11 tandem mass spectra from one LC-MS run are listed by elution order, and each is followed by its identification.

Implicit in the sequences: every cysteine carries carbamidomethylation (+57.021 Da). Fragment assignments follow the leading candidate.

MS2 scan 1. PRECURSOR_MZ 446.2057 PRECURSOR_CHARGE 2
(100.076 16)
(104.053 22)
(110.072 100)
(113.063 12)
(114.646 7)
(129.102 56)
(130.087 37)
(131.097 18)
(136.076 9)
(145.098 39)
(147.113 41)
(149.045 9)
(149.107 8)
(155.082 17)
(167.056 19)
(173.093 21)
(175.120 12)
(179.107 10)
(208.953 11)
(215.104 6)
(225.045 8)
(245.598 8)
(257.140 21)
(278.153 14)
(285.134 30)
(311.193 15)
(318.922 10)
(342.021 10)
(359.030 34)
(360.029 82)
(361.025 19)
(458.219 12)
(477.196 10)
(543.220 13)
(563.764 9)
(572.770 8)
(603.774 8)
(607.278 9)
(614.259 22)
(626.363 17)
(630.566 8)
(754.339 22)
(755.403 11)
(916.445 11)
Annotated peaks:
ion	m/z
y1 +K	147.11
y2 +M	278.15
y5 +EEA	607.28
y6 +F	754.34
b2 +HF	285.13
b4 +EE	543.22
b5 +A	614.26
y1-H2O	129.10
y1-NH3	130.09
a2	257.14
internal-FEEA	477.20
imm(M)	104.05
imm(H)	110.07
Best candidate: HFEEAMK - 98%
Modifications: none
Calculated mass: 890.3956 Da
Share of listed intensity explained: 45%

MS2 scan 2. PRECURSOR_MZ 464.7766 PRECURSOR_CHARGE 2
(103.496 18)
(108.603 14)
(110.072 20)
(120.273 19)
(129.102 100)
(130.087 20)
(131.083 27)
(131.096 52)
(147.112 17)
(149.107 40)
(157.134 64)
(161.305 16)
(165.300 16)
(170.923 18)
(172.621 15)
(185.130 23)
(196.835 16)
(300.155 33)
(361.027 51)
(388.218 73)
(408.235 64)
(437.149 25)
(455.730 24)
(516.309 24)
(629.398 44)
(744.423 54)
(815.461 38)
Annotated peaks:
ion	m/z
y1 +K	147.11
y4 +IQQ	516.31
y5 +L	629.40
y6 +D	744.42
y7 +A	815.46
y7++	408.24
b2 +IA	185.13
b3 +D	300.16
y1-H2O	129.10
y1-NH3	130.09
a2	157.13
Best candidate: IADLIQQK - 99%
Modifications: none
Calculated mass: 927.5389 Da
Share of listed intensity explained: 52%

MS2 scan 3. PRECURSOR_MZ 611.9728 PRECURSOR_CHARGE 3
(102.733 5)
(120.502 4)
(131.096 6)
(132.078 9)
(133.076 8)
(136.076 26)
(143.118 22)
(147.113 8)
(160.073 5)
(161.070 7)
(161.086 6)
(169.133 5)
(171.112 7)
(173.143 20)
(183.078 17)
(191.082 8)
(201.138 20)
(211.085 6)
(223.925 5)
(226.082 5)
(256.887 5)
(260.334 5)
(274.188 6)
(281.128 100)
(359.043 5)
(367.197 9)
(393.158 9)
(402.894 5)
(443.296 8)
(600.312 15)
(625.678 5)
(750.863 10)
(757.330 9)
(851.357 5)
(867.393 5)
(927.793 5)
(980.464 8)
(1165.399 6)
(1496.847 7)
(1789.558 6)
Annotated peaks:
ion	m/z
y1 +K	147.11
y4 +PAK	443.30
y11++	600.31
y13++ +WD	750.86
b2 +AV	171.11
a2	143.12
imm(Y)	136.08
Best candidate: AVYWDPETGKEDPAKK - 90%
Modifications: none
Calculated mass: 1832.8945 Da
Share of listed intensity explained: 22%

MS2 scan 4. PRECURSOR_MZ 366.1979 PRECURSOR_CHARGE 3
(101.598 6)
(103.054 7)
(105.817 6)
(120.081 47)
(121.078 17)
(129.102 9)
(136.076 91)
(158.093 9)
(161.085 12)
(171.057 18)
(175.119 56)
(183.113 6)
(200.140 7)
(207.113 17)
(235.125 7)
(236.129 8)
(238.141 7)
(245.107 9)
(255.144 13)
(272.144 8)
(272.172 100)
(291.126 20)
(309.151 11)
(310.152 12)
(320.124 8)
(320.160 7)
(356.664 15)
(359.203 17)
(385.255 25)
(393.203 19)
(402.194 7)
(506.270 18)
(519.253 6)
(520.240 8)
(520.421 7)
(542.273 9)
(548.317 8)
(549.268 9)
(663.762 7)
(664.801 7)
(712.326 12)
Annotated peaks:
ion	m/z
y1 +R	175.12
y2 +P	272.17
y3 +I	385.26
y4 +Y	548.32
b4	402.19
b5 +F	549.27
b6 +Y	712.33
b6++	356.66
y1-NH3	158.09
y2-NH3	255.14
internal-GDF	320.12
imm(F)	120.08
imm(Y)	136.08
Best candidate: TKGDFYIPR - 99%
Modifications: none
Calculated mass: 1095.5713 Da
Share of listed intensity explained: 58%

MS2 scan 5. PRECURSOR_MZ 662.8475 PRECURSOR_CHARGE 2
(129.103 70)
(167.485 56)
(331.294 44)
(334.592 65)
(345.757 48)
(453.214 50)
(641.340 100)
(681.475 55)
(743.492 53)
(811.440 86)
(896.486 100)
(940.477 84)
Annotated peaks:
ion	m/z
y5	641.34
y7 +AV	811.44
y8 +E	940.48
a2	129.10
Best candidate: VGVEEAVETVHR - 90%
Modifications: none
Calculated mass: 1323.6783 Da
Share of listed intensity explained: 42%

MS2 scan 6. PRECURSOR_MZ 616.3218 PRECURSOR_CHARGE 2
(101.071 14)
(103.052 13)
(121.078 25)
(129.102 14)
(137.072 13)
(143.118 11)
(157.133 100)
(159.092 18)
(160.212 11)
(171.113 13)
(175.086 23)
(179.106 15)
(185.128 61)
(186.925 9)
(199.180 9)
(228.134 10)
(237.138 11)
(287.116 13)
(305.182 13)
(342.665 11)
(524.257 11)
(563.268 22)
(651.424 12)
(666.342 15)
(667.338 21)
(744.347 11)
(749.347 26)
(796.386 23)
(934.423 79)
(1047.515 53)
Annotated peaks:
ion	m/z
y3 +SAK	305.18
y5 +EE	563.27
y6 +W	749.35
y8 +GQ	934.42
y9 +L	1047.52
y9++	524.26
b2 +AL	185.13
y1-H2O	129.10
a2	157.13
internal-LG-CO	143.12
internal-LG	171.11
imm(Q)	101.07
imm(W)	159.09
Best candidate: ALLGQWEESAK - 99%
Modifications: none
Calculated mass: 1230.6245 Da
Share of listed intensity explained: 64%

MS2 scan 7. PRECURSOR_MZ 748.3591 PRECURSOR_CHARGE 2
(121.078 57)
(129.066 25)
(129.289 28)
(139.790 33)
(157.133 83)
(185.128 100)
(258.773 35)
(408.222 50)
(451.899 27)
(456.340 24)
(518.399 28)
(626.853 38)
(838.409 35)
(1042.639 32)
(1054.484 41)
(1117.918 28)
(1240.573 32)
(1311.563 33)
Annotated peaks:
ion	m/z
y3 +FNK	408.22
y7	838.41
y9 +SE	1054.48
b2 +LA	185.13
a2	157.13
internal-AG	129.07
Best candidate: LAAGESEAEMVFNK - 90%
Modifications: none
Calculated mass: 1494.7024 Da
Share of listed intensity explained: 46%

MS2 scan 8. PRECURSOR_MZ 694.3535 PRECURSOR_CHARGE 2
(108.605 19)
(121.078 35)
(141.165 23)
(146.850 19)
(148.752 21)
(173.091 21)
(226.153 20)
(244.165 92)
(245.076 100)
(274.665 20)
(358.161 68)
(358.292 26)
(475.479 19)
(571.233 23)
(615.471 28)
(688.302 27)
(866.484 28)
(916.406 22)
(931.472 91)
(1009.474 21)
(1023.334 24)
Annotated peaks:
ion	m/z
y2 +PK	244.17
y9	931.47
b2 +ED	245.08
b3 +L	358.16
y2-H2O	226.15
internal-TA	173.09
Best candidate: EDLVTADDVSVPK - 90%
Modifications: none
Calculated mass: 1386.6878 Da
Share of listed intensity explained: 53%

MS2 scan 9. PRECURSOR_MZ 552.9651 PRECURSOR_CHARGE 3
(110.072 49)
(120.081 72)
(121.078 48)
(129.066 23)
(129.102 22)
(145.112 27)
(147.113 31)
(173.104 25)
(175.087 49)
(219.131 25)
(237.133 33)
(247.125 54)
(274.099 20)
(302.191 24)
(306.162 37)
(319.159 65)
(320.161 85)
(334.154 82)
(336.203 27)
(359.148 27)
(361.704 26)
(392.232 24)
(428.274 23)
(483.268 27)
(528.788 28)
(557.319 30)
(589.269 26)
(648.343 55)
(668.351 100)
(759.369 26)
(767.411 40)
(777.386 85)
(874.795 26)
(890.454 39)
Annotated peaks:
ion	m/z
y1 +K	147.11
y6	648.34
y7 +E	777.39
y8 +I	890.45
b2 +HV	237.13
b3 +V	336.20
b4 +F	483.27
b6 +GQ	668.35
b7 +V	767.41
y1-H2O	129.10
y7-H2O	759.37
imm(H)	110.07
imm(F)	120.08
Best candidate: HVVFGQVIEGMDVVK - 99%
Modifications: none
Calculated mass: 1655.8705 Da
Share of listed intensity explained: 44%

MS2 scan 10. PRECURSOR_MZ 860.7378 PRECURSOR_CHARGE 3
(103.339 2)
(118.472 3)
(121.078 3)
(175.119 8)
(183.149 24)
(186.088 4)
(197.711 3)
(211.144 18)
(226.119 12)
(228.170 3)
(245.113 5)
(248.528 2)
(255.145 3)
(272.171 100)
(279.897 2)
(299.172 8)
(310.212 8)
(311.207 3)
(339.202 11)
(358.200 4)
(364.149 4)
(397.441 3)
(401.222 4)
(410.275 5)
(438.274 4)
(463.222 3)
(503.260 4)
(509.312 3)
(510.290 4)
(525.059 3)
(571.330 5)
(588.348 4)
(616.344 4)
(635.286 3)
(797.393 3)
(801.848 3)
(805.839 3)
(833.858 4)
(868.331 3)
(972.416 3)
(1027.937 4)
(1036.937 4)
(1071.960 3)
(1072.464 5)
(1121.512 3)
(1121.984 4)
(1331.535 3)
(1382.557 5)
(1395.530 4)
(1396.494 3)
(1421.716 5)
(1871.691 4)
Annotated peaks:
ion	m/z
y1 +R	175.12
y2 +P	272.17
y5 +M(+15.99)TD	635.29
y11	1382.56
y15++	833.86
y19++	1071.96
y20++ +V	1121.51
b3 +GAP	226.12
b4 +I	339.20
b5 +V	438.27
b6 +A	509.31
y2-NH3	255.15
y18-NH3++	1027.94
a4	311.21
internal-PI-CO	183.15
internal-GGA	186.09
internal-PI	211.14
internal-LGGA	299.17
internal-PIV	310.21
internal-AEY	364.15
internal-VAEY	463.22
y19++ 13C	1072.46
Best candidate: GAPIVAEYLGGAVTCDAYHM(+15.99)TDPR - 90%
Modifications: oxidation on M20
Calculated mass: 2579.1785 Da
Share of listed intensity explained: 69%

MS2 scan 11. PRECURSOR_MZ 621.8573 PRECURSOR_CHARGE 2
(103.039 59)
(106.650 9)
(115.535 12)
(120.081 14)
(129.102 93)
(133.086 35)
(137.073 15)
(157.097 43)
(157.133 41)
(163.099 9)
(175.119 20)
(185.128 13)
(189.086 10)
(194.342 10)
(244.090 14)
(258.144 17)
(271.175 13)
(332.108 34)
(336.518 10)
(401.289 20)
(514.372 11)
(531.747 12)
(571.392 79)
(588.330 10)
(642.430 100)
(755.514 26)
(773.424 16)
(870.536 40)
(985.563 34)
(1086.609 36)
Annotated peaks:
ion	m/z
y1 +R	175.12
y3 +II	401.29
y4 +I	514.37
y5 +G	571.39
y6 +A	642.43
y7 +L	755.51
y8 +D	870.54
y9 +D	985.56
y10 +T	1086.61
b2 +GV	157.10
b3 +T	258.14
y2-NH3	271.18
a2	129.10
internal-LA-CO	157.13
internal-LA	185.13
internal-TDD	332.11
Best candidate: GVTDDLAGIIIR - 99%
Modifications: none
Calculated mass: 1241.6980 Da
Share of listed intensity explained: 73%

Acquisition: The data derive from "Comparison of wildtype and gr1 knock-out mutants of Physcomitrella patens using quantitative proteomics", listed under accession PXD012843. Species of origin: Physcomitrium patens. The study asks how loss of the plastid/mitochondrial glutathione reductase GR1 affects the moss proteome and redox balance. Wild-type background (redox sensor line) and gr1 knockout protonema were metabolically labelled with 15N and mixed, under low light or after 1 h of high light, with one label swap per light condition. The sample: material: protonema; treatment: low light; mixed genotypes: wild type background (plastid roGFP2 sensor line) and gr1 knockout. Digested with trypsin. Instrument and fragmentation method: Q Exactive, HCD.